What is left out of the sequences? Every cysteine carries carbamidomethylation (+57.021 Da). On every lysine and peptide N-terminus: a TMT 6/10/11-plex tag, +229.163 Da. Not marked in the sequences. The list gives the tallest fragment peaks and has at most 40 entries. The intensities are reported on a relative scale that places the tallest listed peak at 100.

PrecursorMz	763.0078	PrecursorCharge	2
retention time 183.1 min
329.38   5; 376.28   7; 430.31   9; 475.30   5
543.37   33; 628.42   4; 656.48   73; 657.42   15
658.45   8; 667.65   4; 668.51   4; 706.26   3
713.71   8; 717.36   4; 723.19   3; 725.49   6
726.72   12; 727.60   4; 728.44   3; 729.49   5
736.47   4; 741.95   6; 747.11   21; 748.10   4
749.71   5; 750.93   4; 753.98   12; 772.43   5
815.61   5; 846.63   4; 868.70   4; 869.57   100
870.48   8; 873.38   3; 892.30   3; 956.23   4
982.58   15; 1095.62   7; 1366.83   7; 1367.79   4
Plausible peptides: {"SLLLPPTVVK": 0.99}
Elemental formula: C67[13C]8H131N13[15N]2O17 | Calculated monoisotopic mass: 1524.0056 Da | Explained intensity: 65% | Bond coverage: 6 of 9 | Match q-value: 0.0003 | Measured neutral mass: 1524.001 Da | Peptide ends: one end was not made by the enzyme | Order not fixed by the main ion series: S1-L2, P6-V8
Annotation: y1 (376.28) | b2 (430.31) | y2 (475.30) | b3 (543.37) | a4 (628.42) | b4 (656.48) | a5 (725.49) | b5-NH3 (736.47) | precursor-H2O^2 (753.98) | y5 (772.43) | y6 (869.57) | y6 iso1 (870.48) | y7 (982.58) | y8 (1095.62)

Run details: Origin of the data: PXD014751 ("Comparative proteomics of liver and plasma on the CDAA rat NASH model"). The sample material stems from Rattus norvegicus. Liver homogenised, or plasma depleted of six abundant proteins; SDS denaturation, TCEP/iodoacetamide, acetone precipitation, trypsin/LysC digest, TMT labelling, high-pH reversed-phase fractionation into 8 fractions; nanoLC C18 75 cm, Orbitrap Fusion Lumos SPS-MS3. Conditions of this sample: strain: Han Wistar (RjHan:WI); time: 12 weeks on diet; diet: CDAA and CSAA animals mixed in one TMT plex. The sample was digested using trypsin. Note that the data were acquired on Orbitrap Fusion Lumos with CID fragmentation. MS2 resolution: low (0.5 m/z tolerance).